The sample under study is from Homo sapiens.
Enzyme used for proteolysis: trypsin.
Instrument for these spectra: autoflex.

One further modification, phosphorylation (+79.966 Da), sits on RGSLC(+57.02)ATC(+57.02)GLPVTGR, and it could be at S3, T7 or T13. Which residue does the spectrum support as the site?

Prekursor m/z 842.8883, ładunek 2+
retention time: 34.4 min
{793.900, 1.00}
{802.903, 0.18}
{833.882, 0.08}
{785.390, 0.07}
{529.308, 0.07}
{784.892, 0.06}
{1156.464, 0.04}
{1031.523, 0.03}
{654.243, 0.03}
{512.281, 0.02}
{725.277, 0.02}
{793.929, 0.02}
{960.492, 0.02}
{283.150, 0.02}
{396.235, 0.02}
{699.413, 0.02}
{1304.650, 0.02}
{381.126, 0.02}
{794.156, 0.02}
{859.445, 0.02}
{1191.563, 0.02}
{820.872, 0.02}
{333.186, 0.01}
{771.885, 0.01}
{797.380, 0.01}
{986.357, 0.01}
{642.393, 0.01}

It is on S3, making the peptide RGS(+79.97)LC(+57.02)ATC(+57.02)GLPVTGR. The observation of b5 at 654.243, b6 at 725.277 and y10 at 1031.523 is consistent with S3 and inconsistent with T7. A fit to y5 at 529.308, y10 at 1031.523 and b10 at 1156.464 is obtained with S3 and not with T13.

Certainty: secure
Explained peaks: b3-H3PO4 at 283.15 | y3 at 333.19 | b3 at 381.13 | b4-H3PO4 at 396.24 | y5-NH3 at 512.28 | y5 at 529.31 | y6 at 642.39 | b5 at 654.24 | y7 at 699.41 | b6 at 725.28 | prec-H3PO4++ at 793.90 | prec-H2O++ at 833.88 | y8 at 859.45 | y9 at 960.49 | b8 at 986.36 | y10 at 1031.52 | b10 at 1156.46 | y11 at 1191.56 | y12 at 1304.65